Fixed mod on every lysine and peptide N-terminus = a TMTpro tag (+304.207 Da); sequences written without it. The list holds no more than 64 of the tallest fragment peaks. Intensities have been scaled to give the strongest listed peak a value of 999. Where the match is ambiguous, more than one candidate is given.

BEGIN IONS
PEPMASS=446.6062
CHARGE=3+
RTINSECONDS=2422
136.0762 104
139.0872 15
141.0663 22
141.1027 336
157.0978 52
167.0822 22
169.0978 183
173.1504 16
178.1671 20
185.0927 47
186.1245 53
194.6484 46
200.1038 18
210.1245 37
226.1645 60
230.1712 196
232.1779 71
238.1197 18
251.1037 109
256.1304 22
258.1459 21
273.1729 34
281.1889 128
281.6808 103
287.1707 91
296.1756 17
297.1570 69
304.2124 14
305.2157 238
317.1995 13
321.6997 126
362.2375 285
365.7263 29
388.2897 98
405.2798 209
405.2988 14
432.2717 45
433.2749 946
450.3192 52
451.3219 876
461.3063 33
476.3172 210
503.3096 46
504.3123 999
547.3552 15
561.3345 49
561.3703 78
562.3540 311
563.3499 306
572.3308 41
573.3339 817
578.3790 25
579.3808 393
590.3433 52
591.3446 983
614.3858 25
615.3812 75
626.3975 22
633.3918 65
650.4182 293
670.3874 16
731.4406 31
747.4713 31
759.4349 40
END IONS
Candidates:
1. GAASPAQK [secure, 99%]
PTMs: only the fixed ones
Elemental formula: C46[13C]14H102N12[15N]4O17
Calculated mass: 1336.7960 Da
Precursor error: +0.6 ppm
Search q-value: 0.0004
Protein: Microtubule-associated protein tau (Mapt, P10637)
Protein's organism: Mus musculus
Precursor neutral mass: 1336.797 Da
Marked peaks: b3 at 504.3123 | b4 at 591.3446 | b2 at 433.2749 | y1 at 451.3219 | b4-18 at 573.3339 | y2 at 579.3808 | PA-28 internal at 141.1027 | y2-17 at 562.3540 | a4 at 563.3499 | y3 at 650.4182 | b1 at 362.2375 | tag ion at 305.2157 | a3 at 476.3172 | a2 at 405.2798 | PA internal at 169.0978 | y2-17^2 at 281.6808 | y2-18 at 561.3703 | PAQ internal at 297.1570 | y3-17 at 633.3918 | y1^2 at 226.1645 | SP-28 internal at 157.0978 | SP internal at 185.0927 | b6 at 759.4349 | y4 at 747.4713 | a6 at 731.4406 | y4-17^2 at 365.7263 | ASP internal at 256.1304 | SP-18 internal at 167.0822 | AQ internal at 200.1038 | ASP-18 internal at 238.1197 | b5-18 at 670.3874 | y3-17^2 at 317.1995

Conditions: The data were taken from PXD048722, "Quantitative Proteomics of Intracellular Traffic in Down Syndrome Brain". Origin (species): Mus musculus. Sample details: strain: Ts65Dn x B6C3F1 offspring; material: cerebral cortex synaptic fraction; extract: Triton-insoluble synaptic fraction. The proteins underwent trypsin digestion. Run on Orbitrap Fusion.